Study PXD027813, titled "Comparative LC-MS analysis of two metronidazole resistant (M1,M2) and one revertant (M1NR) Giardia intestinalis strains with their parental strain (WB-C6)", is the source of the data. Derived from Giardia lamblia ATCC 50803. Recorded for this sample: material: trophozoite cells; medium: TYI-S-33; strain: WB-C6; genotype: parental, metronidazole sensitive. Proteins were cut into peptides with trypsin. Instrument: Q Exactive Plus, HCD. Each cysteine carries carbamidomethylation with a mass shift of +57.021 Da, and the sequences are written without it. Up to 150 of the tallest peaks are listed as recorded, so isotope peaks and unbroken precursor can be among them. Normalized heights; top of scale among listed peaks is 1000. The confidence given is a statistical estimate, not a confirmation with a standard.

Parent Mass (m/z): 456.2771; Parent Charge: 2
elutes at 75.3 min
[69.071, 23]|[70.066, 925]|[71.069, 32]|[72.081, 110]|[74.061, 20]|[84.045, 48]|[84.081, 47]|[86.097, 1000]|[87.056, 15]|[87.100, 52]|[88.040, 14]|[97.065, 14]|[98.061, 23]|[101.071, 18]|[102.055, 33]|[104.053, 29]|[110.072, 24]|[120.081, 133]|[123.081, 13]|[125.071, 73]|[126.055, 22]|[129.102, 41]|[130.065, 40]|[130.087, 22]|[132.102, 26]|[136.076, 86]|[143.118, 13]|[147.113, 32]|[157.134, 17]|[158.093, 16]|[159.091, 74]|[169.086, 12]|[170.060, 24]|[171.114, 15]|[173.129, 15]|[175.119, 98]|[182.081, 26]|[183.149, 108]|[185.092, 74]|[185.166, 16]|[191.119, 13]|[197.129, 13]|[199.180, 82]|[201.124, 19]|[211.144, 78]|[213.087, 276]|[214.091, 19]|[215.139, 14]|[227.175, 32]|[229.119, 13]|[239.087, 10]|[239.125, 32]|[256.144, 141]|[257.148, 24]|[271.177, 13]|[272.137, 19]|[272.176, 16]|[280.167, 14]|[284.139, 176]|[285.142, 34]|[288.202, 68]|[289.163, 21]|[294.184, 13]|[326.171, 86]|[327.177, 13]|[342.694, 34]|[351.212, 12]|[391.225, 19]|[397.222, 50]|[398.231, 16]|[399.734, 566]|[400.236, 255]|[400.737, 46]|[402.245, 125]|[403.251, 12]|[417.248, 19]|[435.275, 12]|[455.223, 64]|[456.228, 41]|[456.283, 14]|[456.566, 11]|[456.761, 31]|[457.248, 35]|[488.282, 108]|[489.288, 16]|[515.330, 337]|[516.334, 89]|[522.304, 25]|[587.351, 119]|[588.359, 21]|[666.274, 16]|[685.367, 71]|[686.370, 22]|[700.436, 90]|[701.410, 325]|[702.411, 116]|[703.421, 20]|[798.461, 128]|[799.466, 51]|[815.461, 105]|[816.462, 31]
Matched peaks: 175.12 is y1+ +R; 289.16 is y2+ +N; 402.25 is y3+ +L; 515.33 is y4+ +L; 701.41 is y5+ +W; 351.21 is y5++; 798.46 is y6+ +P; 399.73 is y6++; 211.14 is b2+ +IP; 397.22 is b3+ +W; 158.09 is y1-NH3+; 272.14 is y2-NH3+; 342.69 is y5-NH3++; 391.23 is y6-NH3++; 183.15 is a2+; 199.18 is internal LL-CO; 227.18 is internal LL; 256.14 is internal PW-CO; 284.14 is internal PW; 70.07 is immonium P; 86.10 is immonium L/I; 87.06 is immonium N; 159.09 is immonium W; 71.07 is immonium P isotope; 87.10 is immonium L/I isotope; 257.15 is internal PW-CO isotope; 285.14 is internal PW isotope; 400.24 is y6++ isotope; 400.74 is y6++ 2nd isotope; 403.25 is y3+ isotope; 516.33 is y4+ isotope; 702.41 is y5+ isotope; 703.42 is y5+ 2nd isotope; 799.47 is y6+ isotope
Proposed peptide: IPWLLNR
Estimated probability: 0.99
Cleavages seen: 6 of 6; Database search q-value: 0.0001; From protein: Alanine--tRNA ligase (GL50803_0096460, A8BWP7); Protein's organism: Giardia intestinalis; Order not shown by the fragments: none